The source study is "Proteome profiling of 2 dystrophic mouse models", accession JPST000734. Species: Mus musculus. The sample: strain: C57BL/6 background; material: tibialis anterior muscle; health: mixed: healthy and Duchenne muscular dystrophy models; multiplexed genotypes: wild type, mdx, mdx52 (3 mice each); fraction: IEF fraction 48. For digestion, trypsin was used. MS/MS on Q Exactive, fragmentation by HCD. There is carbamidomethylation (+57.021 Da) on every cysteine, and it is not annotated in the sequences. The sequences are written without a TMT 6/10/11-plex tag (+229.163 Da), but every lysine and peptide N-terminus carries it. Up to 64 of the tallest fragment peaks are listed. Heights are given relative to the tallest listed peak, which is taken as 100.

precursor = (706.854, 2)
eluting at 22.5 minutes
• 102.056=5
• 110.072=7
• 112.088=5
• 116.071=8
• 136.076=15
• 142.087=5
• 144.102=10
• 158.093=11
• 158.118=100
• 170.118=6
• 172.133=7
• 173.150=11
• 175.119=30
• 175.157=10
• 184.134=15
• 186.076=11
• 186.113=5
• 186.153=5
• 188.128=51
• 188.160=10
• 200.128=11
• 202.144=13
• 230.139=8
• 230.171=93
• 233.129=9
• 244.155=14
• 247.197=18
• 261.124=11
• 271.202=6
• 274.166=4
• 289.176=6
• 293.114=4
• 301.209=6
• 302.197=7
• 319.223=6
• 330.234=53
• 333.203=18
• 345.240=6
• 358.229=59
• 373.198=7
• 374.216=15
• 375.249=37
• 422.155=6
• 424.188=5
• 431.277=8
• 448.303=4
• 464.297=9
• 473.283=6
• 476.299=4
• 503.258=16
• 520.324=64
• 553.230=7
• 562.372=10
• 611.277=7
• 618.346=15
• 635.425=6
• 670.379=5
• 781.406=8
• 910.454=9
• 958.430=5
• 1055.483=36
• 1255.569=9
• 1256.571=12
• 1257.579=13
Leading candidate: QPYYEEQAR, 99%
PTMs: only the fixed ones; Molecular formula: C60[13C]4H94N15[15N]O20; Calculated monoisotopic mass: 1411.6935 Da; Backbone bonds with an ion: 7 of 8; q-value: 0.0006; Precursor neutral mass: 1411.693 Da; Order taken from the database: Q7-A8
Interpreted peaks: 175.119: y1 +R | 374.216: y3 +QA | 503.258: y4 +E | 958.430: y7 +YYE | 1055.483: y8 +P | 358.229: b1 +Q | 618.346: b3 +PY | 781.406: b4 +Y | 910.454: b5 +E | 158.093: y1-NH3 | 330.234: a1 | 422.155: internal YEE | 424.188: internal PYY | 553.230: internal PYYE | 102.056: imm(E) | 112.088: imm(R-NH3) | 136.076: imm(Y) | 230.171: whole tag